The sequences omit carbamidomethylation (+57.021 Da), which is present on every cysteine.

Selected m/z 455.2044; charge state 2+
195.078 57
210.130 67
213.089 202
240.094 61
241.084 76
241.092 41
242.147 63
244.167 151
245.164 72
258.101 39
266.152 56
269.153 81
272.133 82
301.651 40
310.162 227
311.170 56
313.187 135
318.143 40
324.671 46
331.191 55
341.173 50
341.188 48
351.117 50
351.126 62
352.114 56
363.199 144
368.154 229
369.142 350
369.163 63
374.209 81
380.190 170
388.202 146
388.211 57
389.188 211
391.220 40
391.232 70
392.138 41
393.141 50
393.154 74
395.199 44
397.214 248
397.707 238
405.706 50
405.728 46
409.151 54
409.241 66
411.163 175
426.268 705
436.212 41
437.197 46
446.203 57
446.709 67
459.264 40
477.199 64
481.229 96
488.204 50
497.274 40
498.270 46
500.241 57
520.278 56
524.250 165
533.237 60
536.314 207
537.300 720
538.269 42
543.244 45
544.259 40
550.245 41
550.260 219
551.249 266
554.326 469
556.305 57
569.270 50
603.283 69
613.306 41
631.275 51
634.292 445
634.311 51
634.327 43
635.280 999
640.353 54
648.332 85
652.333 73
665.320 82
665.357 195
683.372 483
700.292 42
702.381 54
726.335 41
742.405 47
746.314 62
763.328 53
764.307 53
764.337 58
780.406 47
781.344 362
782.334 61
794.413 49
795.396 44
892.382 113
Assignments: y5-NH3+ (635.280), y4-H3PO4+ (426.268), y6-H3PO4+ (683.372), y5-H3PO4+ (554.326), y5-H2O+ (634.292), y6+ (781.344), b3-NH3+ (369.142), b3-H2O+ (368.154), y3+ (411.163), y4+ (524.250), y2+ (244.167), y3-H3PO4+ (313.187), b6-H3PO4+ (665.320), b2-NH3+ (241.084), y3-H2O+ (393.154), b2-H2O+ (240.094), y6-NH3+ (764.337), p-H2O++ (446.203), int. QLS(+79.97) (409.151), y6-H2O+ (763.328), y5-NH3++ (318.143)
First choice: QEQLS(+79.97)PK
Probability: 0.99
Close rivals: none found
Mods: phosphorylation on S5
Molecular formula: C35H61N10O16P
Error: -6.8 ppm
Matched intensity: 43%
Backbone bonds with an ion: 4 of 6
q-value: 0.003
From protein: Nuclear receptor coactivator 3 (NCOA3, Q9Y6Q9)
Protein's organism: Homo sapiens

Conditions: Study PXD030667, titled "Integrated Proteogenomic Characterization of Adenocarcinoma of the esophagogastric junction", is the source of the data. Biological source: Homo sapiens. The proteins had been digested by trypsin. Note that the instrument was autoflex.